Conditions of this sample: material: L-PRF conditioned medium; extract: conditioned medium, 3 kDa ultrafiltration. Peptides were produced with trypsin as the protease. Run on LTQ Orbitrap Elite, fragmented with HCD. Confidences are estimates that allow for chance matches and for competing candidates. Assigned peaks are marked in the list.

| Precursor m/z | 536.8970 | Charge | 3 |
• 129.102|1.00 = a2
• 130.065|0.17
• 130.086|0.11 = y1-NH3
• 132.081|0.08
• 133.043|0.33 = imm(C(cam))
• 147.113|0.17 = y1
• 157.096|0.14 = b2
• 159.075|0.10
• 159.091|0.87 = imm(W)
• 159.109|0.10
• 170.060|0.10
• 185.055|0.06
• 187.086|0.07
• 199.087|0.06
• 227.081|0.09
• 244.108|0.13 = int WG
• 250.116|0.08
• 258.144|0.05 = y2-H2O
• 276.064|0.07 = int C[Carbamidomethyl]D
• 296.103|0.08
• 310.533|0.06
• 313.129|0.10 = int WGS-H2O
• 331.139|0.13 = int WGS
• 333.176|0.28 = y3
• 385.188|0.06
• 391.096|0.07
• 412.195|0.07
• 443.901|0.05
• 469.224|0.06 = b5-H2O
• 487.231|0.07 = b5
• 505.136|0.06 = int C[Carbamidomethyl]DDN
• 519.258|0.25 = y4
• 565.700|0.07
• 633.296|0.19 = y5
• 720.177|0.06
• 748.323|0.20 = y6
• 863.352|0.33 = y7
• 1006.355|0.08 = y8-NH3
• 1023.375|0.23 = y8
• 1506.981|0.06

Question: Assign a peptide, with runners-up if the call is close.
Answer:
* GVWGSVC[Carbamidomethyl]DDNWGEK (99%)